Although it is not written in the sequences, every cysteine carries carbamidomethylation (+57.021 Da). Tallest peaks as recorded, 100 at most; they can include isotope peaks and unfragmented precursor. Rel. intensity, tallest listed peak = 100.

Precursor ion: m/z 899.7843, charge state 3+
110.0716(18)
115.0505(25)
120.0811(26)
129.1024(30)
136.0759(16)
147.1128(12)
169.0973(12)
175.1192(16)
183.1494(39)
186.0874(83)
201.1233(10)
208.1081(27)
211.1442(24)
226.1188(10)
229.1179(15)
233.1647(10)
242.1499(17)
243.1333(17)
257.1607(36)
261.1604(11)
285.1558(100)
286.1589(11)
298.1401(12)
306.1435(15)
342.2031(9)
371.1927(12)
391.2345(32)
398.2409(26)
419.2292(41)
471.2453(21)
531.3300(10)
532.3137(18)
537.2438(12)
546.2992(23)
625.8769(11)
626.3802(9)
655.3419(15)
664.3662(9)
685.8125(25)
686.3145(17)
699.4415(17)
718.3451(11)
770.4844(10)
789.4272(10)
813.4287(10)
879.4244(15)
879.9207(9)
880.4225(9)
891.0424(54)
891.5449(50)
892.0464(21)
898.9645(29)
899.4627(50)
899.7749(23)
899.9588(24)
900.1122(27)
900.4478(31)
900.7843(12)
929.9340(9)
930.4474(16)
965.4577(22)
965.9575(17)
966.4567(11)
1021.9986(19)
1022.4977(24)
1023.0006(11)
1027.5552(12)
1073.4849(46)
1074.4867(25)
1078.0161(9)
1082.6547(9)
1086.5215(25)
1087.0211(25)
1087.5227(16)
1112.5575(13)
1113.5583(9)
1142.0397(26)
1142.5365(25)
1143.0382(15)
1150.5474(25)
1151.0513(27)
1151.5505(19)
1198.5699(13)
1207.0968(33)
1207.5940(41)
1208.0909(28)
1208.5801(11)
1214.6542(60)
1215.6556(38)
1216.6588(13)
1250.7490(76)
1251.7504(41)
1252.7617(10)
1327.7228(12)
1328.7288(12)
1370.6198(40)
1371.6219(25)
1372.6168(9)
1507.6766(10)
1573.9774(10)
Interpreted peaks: immonium H (110.0716); b(1) (115.0505); internal-PA (169.0973); y(1) (175.1192); b(2) (186.0874); internal-LQ (242.1499); internal-EL (243.1333); a(3) (257.1607); b(3) (285.1558); b(3) isotope (286.1589); internal-PAE (298.1401); internal-LQE (371.1927); b(4) (398.2409); y(10)(2+) (537.2438); y(5) (546.2992); b(6) (655.3419); b(12)(2+) (664.3662); y(13)(2+) (685.8125); y(13)(2+) isotope (686.3145); y(7) (718.3451); y(16)(2+) (879.4244); y(16)(2+) isotope (879.9207); y(16)(2+) 2nd isotope (880.4225); precursor(3+) (899.7749); precursor(3+) isotope (900.1122); precursor(3+) 2nd isotope (900.4478); precursor(3+) 3rd isotope (900.7843); y(17)(2+) (929.9340); y(18)(2+) (965.4577); y(18)(2+) isotope (965.9575); y(18)(2+) 2nd isotope (966.4567); y(19)(2+) (1021.9986); y(19)(2+) isotope (1022.4977); y(19)(2+) 2nd isotope (1023.0006); y(10) (1073.4849); y(10) isotope (1074.4867); y(20)(2+) (1086.5215); y(20)(2+) isotope (1087.0211); y(20)(2+) 2nd isotope (1087.5227); y(21)-NH3(2+) (1142.0397); y(21)-NH3(2+) isotope (1142.5365); y(21)-NH3(2+) 2nd isotope (1143.0382); y(21)(2+) (1150.5474); y(21)(2+) isotope (1151.0513); y(21)(2+) 2nd isotope (1151.5505); y(22)-NH3(2+) (1198.5699); y(22)(2+) (1207.0968); y(22)(2+) isotope (1207.5940); y(22)(2+) 2nd isotope (1208.0909); b(12) (1327.7228); b(12) isotope (1328.7288); y(13) (1370.6198); y(13) isotope (1371.6219); y(13) 2nd isotope (1372.6168); y(14) (1507.6766)
Best candidate: [Carbamyl]-AAVLQELATHLHPAEPEEGDSNVAR
Confidence: 0.99
Modifications: carbamylation on the N-terminus; Theoretical neutral mass: 2696.3154 Da; Error: +5.8 ppm; Intensity explained: 55%; From protein: Protein LRATD2 (LRATD2, Q96KN1); Position in protein: 263-287; Measured neutral mass: 2696.331 Da; Stretches of unproven order: H10-L11, P13-E15, P16-E18, G19-D20, S21-A24

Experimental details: In terms of species, the sample is from Homo sapiens. The peptides come from proteins digested with trypsin. Fragmentation = HCD.